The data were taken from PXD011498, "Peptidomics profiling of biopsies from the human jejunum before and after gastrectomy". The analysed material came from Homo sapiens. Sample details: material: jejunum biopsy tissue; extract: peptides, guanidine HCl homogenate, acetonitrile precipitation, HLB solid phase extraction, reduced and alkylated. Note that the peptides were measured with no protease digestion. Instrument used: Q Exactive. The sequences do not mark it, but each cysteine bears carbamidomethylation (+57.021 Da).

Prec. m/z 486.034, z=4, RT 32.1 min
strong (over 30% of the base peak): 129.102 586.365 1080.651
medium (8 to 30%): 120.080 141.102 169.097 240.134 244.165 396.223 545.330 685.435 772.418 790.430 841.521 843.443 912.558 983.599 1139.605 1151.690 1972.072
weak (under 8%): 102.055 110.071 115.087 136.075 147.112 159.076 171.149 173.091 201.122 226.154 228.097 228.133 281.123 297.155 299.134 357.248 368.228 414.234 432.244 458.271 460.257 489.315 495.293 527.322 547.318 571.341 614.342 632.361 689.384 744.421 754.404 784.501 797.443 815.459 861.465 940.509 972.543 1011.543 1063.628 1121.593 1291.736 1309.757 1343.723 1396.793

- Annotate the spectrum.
  147.112,y1 +K
489.315,y4 +SRV
586.365,y5 +P
685.435,y6 +V
784.501,y7 +V
841.521,y8 +G
912.558,y9 +A
983.599,y10 +A
1080.651,y11 +P
1151.690,y12 +A
1309.757,y14 +GT
1396.793,y15 +S
432.244,b4
545.330,b5 +L
632.361,b6 +S
689.384,b7 +G
790.430,b8 +T
861.465,b9 +A
129.102,y1-18
1063.628,y11-17
1291.736,y14-18
797.443,y17-17^2
414.234,b4-18
527.322,b5-18
772.418,b8-18
940.509,b10-18
1011.543,b11-18
1139.605,b13-18
141.102,AP-28 internal
159.076,GT internal
169.097,AP internal
173.091,TA internal
201.122,LS internal
228.133,AGV internal
240.134,APA internal
297.155,PAAG internal
396.223,PAAGV internal
495.293,PAAGVV internal

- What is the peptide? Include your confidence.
  KTTTLSGTAPAAGVVPSRVK
Conf.: 99%
Alternative assignments: none found

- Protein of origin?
  Microtubule-associated protein 4 (MAP4, P27816), residues 871 to 890.

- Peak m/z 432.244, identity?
  m/z 432.244 is labelled b4, which refers to the first 4 residues (KTTT), charge 1+.

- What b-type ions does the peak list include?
  b4, b5, b6, b7, b8 and b9.